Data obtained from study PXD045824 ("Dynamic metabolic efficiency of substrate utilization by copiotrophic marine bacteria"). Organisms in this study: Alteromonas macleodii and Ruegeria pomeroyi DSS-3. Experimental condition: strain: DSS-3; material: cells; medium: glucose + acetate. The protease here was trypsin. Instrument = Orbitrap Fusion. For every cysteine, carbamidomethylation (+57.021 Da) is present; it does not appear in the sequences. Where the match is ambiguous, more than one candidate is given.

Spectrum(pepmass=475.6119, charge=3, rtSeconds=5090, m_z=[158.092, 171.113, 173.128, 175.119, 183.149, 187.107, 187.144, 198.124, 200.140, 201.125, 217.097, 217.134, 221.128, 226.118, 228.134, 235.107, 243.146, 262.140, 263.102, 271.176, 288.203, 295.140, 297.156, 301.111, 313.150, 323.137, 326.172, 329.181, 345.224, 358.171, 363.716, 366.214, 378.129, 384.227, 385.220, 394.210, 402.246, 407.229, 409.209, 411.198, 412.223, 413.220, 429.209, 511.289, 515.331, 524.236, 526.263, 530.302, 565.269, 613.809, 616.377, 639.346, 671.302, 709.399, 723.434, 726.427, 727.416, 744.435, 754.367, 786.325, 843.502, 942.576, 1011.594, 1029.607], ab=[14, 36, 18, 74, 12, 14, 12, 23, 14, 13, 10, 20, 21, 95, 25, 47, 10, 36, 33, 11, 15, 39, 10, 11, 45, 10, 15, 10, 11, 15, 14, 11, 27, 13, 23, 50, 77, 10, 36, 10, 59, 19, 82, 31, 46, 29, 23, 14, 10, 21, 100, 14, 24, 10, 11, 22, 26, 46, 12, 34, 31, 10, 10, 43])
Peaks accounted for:
175.119: y_1
288.203: y_2
402.246: y_3
515.331: y_4
616.377: y_5
744.435: y_6
843.502: y_7
942.576: y_8
1029.607: y_9
171.113: b_2
158.092: y_1-NH3
271.176: y_2-NH3
385.220: y_3-NH3
726.427: y_6-H2O
727.416: y_6-NH3
363.716: y_6-H2O^2
1011.594: y_9-H2O
295.140: internal-PQS-H2O
313.150: internal-PQS
329.181: internal-VQT
511.289: internal-PQSVV
Sequences that fit:
1. AVPQSVVQTINIR, 0.99
Elemental formula: C62H109N19O19 | Precursor mass error: -0.6 ppm | Intensity explained: 42% | Cleavages seen: 10 of 12 | Protein: Heat shock protein, Hsp20 family (SPO0895, Q5LV07) | Measured neutral mass: 1423.814 Da | Order not fixed by the main ion series: A1-V2, P3-Q4
Looks chimeric with: KNDAPLDFDFDK, charge 3, m/z 475.56; its peaks: b_2 243.146, y_2 262.140, b_3 358.171, y_3 409.209, b_4 429.209, y_4 524.236, b_5 526.263, b_6 639.346, y_5 671.302, b_7 754.367, y_6 786.325